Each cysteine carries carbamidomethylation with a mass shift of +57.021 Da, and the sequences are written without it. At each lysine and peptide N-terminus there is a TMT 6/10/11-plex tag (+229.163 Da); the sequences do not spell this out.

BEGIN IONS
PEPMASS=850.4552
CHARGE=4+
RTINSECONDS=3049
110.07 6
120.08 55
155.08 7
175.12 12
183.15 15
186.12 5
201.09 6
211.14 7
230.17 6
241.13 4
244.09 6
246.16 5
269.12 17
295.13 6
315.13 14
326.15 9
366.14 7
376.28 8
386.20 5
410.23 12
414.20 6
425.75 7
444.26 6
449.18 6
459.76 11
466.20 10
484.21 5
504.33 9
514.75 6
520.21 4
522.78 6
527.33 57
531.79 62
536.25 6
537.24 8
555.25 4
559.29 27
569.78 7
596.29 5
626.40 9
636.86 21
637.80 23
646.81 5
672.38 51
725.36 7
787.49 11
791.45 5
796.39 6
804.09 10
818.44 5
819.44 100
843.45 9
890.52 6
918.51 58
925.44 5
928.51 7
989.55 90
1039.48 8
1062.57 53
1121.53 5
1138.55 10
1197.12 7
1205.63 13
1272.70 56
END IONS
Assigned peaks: 175.12 y1, 246.16 y2, 527.33 y5, 626.40 y6, 425.75 y8++, 1062.57 y10, 531.79 y10++, 1272.70 y12, 636.86 y12++, 843.45 y16++, 928.51 y18++, 1205.63 y25++, 804.09 y25+++, 444.26 b2, 559.29 b3, 672.38 b4, 819.44 b5, 918.51 b6, 989.55 b7, 522.78 y10-H2O++, 1197.12 y25-NH3++, 791.45 a5, 890.52 a6, 155.08 internal PG, 183.15 internal PI-CO, 201.09 internal AE, 211.14 internal PI, 244.09 internal EN, 269.12 internal PGN, 315.13 internal AEN, 326.15 internal PGNG, 414.20 internal AENV, 484.21 internal PGNGGT, 536.25 internal PDSHV, 110.07 imm(H), 120.08 imm(F), 230.17 intact tag
Sequences that fit:
  VDDIFVAPGNGGTAGIAENVPIPDSHVPALAR (90%)
Modified residues: only the fixed ones
Monoisotopic mass: 3397.7833 Da
Precursor mass error: +2.5 ppm
Intensity explained: 80%
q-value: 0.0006
Species: Oceanidesulfovibrio marinus
Order not shown by the fragments: V1-D2, P8-A14, G15-I16, A17-V20, P21-I22, P23-D24, S25-H26, P28-L30

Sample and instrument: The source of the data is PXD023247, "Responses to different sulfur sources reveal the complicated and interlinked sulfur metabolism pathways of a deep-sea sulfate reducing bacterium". Sample organism: Oceanidesulfovibrio marinus. Sample details: run type: fraction series; strain: CS1; material: cells. Protease for the digest: trypsin. Instrument: Q Exactive Plus; fragmentation: HCD.